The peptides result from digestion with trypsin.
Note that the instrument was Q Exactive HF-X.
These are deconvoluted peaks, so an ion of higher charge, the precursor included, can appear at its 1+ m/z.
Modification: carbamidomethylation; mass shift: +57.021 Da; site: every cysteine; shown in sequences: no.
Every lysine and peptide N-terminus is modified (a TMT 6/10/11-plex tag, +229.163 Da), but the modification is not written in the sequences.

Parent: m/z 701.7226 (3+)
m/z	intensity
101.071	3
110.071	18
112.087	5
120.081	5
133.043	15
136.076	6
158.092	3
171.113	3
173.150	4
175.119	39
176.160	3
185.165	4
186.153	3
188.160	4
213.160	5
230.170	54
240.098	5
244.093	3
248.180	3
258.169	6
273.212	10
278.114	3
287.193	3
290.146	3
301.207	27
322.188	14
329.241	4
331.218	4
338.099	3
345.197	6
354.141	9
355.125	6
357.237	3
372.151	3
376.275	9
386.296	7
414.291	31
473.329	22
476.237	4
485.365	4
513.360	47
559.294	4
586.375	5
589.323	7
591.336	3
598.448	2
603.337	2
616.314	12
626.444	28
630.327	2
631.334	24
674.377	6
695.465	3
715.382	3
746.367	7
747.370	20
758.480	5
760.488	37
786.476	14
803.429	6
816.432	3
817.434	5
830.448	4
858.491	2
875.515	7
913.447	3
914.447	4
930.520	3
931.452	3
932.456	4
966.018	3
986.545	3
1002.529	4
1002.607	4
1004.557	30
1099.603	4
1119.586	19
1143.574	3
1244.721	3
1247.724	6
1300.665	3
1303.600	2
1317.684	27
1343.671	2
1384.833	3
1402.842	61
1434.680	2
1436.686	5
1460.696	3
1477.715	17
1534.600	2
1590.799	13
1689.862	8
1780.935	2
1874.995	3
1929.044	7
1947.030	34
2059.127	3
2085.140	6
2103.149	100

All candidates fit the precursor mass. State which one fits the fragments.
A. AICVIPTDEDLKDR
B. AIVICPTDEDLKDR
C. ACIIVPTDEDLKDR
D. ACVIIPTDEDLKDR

B; AIVICPTDEDLKDR. Matched b and y ions per candidate: 14 for A, 18 for B, 12 for C and 12 for D.

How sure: 0.99
Interpreted peaks: 112.087: immonium R-NH3, 133.043: immonium C(cam), 158.092: y1-NH3, 175.119: y1, 230.170: tag ion, 273.212: a1, 290.146: y2, 301.207: b1, 386.296: a2, 414.291: b2, 485.365: a3, 513.360: b3, 586.375: int. DLK, 598.448: a4, 626.444: b4, 758.480: a5, 760.488: y4, 786.476: b5, 858.491: y5-NH3, 875.515: y5, 986.545: y6-H2O, 1004.557: y6, 1099.603: b8, 1119.586: y7, 1300.665: y9-NH3, 1317.684: y9, 1343.671: b10, 1460.696: y10-NH3, 1477.715: y10, 1590.799: y11, 1689.862: y12, 1929.044: b13, 2103.149: parent